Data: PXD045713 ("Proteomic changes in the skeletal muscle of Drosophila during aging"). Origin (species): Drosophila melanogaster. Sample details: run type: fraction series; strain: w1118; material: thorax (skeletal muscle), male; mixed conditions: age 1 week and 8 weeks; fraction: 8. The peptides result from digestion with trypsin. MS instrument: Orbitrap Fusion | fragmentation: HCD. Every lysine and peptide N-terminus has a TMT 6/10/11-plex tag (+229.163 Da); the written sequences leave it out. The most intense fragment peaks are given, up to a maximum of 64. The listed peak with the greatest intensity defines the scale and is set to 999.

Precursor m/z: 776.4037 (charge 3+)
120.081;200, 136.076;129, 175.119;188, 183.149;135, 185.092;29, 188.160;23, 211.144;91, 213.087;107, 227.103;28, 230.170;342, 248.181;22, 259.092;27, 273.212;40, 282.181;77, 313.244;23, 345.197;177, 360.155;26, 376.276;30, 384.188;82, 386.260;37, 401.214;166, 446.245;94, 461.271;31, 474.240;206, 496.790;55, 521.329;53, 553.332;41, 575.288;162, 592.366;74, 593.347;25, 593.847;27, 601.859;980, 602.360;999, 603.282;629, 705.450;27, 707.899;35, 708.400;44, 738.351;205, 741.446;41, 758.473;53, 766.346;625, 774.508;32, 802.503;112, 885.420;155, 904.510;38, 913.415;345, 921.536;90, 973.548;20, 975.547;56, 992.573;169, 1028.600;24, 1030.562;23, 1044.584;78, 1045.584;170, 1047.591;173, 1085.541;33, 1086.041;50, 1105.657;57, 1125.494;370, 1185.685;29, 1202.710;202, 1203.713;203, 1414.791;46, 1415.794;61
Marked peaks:
175.119	y1
401.214	y3
758.473	y4
921.536	y5
461.271	y5++
992.573	y6
496.790	y6++
1105.657	y7
553.332	y7++
1202.710	y8
601.859	y8++
1414.791	y10
707.899	y10++
345.197	b1
474.240	b2
603.282	b3
766.346	b4
913.415	b5
1125.494	b7
384.188	y3-NH3
741.446	y4-NH3
904.510	y5-NH3
975.547	y6-NH3
1185.685	y8-NH3
593.347	y8-NH3++
446.245	a2
575.288	a3
738.351	a4
885.420	a5
183.149	int(PL-CO)
185.092	int(PD-CO)
211.144	int(PL)
213.087	int(PD)
227.103	int(PE)
259.092	int(EE)
282.181	int(PLA)
360.155	int(FPD)
521.329	int(YK)
592.366	int(AYK)
705.450	int(LAYK)
802.503	int(PLAYK)
120.081	imm F
136.076	imm Y
230.170	cleaved tag
593.847	y8-NH3++ isotope
602.360	y8++ isotope
708.400	y10++ isotope
1203.713	y8 isotope
1415.794	y10 isotope
Best candidate: DEEYFPDPLAYKPER
Match probability: 99%
Modifications: only the fixed ones; Calculated mass: 2326.1887 Da; Explained intensity: 91%; Taxon: Drosophila melanogaster; Observed mass: 2326.189 Da; Order not fixed by the main ion series: P6-D7, P13-E14